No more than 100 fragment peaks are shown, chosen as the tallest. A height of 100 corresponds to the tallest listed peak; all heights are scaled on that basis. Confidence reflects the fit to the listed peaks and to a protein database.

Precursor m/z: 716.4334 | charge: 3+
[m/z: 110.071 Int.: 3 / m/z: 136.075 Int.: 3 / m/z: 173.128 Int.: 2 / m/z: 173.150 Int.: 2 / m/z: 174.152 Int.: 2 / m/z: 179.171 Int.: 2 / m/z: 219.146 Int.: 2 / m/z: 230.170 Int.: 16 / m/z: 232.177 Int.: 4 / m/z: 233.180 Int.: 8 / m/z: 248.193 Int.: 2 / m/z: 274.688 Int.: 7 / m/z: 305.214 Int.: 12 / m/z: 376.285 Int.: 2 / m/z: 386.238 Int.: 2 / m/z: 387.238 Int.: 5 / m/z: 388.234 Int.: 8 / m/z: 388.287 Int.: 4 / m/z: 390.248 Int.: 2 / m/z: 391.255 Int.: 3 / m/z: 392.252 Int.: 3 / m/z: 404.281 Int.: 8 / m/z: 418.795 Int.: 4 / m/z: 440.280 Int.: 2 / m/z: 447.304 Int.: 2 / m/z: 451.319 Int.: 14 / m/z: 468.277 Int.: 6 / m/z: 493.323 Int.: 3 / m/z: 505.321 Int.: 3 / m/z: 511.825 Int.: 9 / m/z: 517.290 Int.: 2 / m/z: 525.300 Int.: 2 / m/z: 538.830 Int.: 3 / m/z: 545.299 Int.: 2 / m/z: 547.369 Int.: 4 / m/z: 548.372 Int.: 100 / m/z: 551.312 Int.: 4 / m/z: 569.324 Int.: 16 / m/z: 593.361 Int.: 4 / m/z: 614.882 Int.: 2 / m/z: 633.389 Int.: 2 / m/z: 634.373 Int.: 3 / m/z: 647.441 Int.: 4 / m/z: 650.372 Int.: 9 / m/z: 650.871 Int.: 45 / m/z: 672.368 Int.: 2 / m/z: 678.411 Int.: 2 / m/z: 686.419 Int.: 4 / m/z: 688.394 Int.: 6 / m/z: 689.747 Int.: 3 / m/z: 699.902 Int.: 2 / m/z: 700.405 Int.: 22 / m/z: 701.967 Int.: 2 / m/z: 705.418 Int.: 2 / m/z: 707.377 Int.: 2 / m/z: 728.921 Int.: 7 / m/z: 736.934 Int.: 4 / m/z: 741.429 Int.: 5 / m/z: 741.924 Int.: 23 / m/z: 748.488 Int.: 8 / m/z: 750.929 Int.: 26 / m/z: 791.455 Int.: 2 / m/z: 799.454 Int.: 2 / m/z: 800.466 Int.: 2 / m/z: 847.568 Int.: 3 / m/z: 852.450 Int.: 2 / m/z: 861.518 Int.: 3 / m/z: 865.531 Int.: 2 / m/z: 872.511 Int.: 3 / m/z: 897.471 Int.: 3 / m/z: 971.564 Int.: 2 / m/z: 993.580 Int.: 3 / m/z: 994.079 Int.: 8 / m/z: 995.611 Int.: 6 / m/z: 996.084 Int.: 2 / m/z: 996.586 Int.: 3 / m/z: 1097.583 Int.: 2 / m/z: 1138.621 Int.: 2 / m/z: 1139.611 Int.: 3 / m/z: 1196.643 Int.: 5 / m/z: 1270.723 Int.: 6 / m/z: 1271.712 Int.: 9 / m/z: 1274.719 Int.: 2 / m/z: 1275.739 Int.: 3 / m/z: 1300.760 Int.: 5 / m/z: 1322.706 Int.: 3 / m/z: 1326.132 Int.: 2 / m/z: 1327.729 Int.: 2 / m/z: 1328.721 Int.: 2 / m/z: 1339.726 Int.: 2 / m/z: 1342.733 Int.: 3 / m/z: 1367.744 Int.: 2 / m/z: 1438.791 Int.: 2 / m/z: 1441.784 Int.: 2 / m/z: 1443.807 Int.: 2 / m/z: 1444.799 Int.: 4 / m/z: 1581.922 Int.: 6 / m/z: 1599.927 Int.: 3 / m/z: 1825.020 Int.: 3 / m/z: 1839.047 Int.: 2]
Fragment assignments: 451.32: y1, 548.37: y2, 274.69: y2^2, 647.44: y3, 748.49: y4, 847.57: y5, 872.51: y10^2, 404.28: b1, 418.80: b2^2, 447.30: b3^2, 511.83: b4^2, 593.36: b5^2, 650.87: b6^2, 700.41: b7^2, 750.93: b8^2, 1599.93: b9, 800.47: b9^2, 741.92: b8-H2O^2, 1581.92: b9-H2O, 791.46: b9-H2O^2, 376.29: a1, 136.08: imm. Y, 305.21: intact tag
Proposed peptide: [+304.2071]-VK[+304.2071]GEYDVTVPK[+304.2071]
Estimated probability: 99%
Next best: -
Modified residues: a TMTpro tag on the N-terminus, a TMTpro tag on K2 and a TMTpro tag on K11
Monoisotopic mass: 2146.2819 Da
Explained intensity: 53%
From protein: Neuroblast differentiation-associated protein AHNAK (AHNAK, Q09666)
Protein's organism: Homo sapiens
Observed mass: 2146.278 Da
Residues the ladder does not order: none

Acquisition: The analysed material came from Homo sapiens. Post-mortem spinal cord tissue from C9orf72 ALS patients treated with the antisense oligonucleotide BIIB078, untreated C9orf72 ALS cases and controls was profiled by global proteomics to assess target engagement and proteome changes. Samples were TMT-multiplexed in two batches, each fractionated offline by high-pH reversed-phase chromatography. Sample conditions: run type: fraction series; material: spinal cord tissue; extract: high-pH reversed-phase peptide fraction; fraction: 05. Digestion enzyme: trypsin. Instrument used: Orbitrap Astral. Fragmentation used: HCD.